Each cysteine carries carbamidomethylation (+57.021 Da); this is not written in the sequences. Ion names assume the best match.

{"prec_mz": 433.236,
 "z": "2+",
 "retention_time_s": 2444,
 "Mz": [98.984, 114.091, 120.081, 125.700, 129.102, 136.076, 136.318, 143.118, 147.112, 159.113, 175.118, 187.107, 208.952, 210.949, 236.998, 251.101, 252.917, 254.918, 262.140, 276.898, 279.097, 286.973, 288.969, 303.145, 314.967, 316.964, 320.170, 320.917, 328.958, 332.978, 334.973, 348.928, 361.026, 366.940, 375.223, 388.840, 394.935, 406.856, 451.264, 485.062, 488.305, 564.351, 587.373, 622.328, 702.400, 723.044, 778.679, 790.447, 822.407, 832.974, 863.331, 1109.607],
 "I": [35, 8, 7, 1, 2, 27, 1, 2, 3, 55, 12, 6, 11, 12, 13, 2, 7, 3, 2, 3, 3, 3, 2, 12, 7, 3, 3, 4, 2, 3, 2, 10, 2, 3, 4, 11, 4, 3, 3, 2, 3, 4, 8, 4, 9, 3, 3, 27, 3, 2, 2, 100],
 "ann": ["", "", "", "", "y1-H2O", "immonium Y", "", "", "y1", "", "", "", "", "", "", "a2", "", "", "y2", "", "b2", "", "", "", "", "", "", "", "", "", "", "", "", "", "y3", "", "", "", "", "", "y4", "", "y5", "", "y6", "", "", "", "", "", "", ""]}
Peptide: YDVLLDK
Confidence: fairly confident, 90%
Modifications: none | Formula: C40H64N8O13 | Calculated monoisotopic mass: 864.4593 Da | Intensity explained: 13% | Bonds covered: 6 of 6 | Residues the ladder does not order: none

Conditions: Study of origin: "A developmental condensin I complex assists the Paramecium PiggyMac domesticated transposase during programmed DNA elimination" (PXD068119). organism=Paramecium tetraurelia. The study asks how the Paramecium PiggyMac (Pgm) domesticated transposase and its PgmL partners are targeted during programmed DNA elimination. Proximity labelling proteomes of Pgm and PgmL4a revealed condensin I subunits, and immunoprecipitations of a developmental condensin tested its physical links to the cleavage machinery. The peptides result from digestion with trypsin. Instrument | timsTOF Pro 2.